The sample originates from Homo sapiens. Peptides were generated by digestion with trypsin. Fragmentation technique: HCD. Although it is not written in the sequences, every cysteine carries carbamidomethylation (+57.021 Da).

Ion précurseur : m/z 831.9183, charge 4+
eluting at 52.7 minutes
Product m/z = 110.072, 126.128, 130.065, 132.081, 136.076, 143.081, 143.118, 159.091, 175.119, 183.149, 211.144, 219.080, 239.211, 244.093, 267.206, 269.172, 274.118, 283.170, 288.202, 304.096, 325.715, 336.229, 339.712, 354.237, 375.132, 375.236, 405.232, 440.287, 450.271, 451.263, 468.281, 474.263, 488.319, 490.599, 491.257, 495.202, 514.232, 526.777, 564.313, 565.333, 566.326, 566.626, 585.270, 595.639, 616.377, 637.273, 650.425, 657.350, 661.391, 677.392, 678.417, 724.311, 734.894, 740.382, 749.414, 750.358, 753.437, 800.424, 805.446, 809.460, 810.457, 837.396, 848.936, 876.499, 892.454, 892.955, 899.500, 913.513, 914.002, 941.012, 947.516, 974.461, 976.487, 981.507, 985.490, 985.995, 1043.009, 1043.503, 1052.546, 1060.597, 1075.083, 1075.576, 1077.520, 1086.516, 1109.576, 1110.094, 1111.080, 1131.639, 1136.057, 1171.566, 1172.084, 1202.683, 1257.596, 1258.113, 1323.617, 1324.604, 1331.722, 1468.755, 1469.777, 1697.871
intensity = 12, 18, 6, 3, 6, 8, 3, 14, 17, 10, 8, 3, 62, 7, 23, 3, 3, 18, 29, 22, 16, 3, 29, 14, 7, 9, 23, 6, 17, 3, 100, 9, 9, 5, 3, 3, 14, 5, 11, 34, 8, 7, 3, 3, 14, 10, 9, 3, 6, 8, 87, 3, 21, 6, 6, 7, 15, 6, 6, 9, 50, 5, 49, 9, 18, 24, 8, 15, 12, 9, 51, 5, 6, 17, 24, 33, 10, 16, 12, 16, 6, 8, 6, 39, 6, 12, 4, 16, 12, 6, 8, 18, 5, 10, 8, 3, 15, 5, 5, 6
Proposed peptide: (ac)-LLSNPLMGDAVSDWSPMHEAAIHGHQLSLR (fairly high, 90%)
Calculated mass: 3323.6180 Da | Matched intensity: 46% | Protein's organism: Homo sapiens | Precursor neutral mass: 3323.644 Da | Order not fixed by the main ion series: L1-M7, G8-D9
Interpreted peaks: 110.07 is Imm-H; 159.09 is Imm-W; 175.12 is y1; 244.09 is int GDA; 288.20 is y2; 304.10 is int MGD; 375.13 is int MGDA; 375.24 is y3; 474.26 is y8^2; 488.32 is y4; 495.20 is int PMHE; 514.23 is int PLMGD; 566.33 is y10^2; 585.27 is int PLMGDA; 616.38 is y5; 637.27 is int PMHEAA; 657.35 is y12-H2O^2; 734.89 is y13^2; 753.44 is y6; 800.42 is y14^2; 810.46 is y7; 848.94 is y15^2; 892.45 is y16^2; 892.96 is y16^2 13C; 947.52 is y8; 976.49 is y17-H2O^2; 985.49 is y17^2; 986.00 is y17^2 13C; 1043.01 is y18^2; 1043.50 is y18^2 13C; 1060.60 is y9; 1077.52 is y19-H2O^2; 1086.52 is y19^2; 1131.64 is y10; 1136.06 is y20^2; 1171.57 is y21^2; 1202.68 is y11; 1257.60 is y23^2; 1331.72 is y12; 1468.76 is y13